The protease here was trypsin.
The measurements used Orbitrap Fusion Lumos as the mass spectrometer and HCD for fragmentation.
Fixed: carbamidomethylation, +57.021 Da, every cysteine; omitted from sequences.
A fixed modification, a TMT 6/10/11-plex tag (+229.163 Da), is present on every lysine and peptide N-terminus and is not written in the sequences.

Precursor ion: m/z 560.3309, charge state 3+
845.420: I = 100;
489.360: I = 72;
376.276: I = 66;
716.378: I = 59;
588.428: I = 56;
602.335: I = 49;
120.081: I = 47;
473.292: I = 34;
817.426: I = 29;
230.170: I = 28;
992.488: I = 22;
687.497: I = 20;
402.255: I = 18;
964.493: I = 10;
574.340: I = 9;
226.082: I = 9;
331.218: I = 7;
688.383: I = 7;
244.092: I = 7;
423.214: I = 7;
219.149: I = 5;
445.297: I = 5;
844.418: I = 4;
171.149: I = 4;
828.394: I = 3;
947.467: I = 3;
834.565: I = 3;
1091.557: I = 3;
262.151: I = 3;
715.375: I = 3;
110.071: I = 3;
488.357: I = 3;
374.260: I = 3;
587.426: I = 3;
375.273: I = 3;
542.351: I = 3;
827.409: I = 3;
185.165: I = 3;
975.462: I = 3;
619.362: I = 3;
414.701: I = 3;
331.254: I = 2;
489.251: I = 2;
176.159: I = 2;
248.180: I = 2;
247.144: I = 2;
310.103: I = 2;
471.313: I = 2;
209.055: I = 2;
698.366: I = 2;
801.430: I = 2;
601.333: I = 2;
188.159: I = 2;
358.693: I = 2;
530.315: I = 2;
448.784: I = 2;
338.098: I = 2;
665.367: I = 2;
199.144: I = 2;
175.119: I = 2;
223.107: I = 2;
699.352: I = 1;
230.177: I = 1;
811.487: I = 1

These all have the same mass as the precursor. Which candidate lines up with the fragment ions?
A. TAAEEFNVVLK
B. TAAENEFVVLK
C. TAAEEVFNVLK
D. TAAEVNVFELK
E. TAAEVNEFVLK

Which one? B, TAAENEFVVLK. Matching the b and y ions to the spectrum gives 10 for A, 13 for B, 8 for C, 6 for D and 8 for E.

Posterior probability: 98%
Annotated peaks: 120.081 = imm F, 171.149 = int VV-CO, 199.144 = int VV, 219.149 = int FV-CO, 226.082 = int EN-H2O, 230.170 = whole tag, 244.092 = int EN, 247.144 = int FV, 331.218 = b1, 374.260 = a2, 376.276 = y1, 402.255 = b2, 445.297 = a3, 473.292 = b3, 489.360 = y2, 574.340 = a4, 588.428 = y3, 602.335 = b4, 687.497 = y4, 688.383 = a5, 698.366 = b5-H2O, 699.352 = b5-NH3, 716.378 = b5, 817.426 = a6, 827.409 = b6-H2O, 828.394 = b6-NH3, 834.565 = y5, 845.420 = b6, 964.493 = a7, 975.462 = b7-NH3, 992.488 = b7, 1091.557 = b8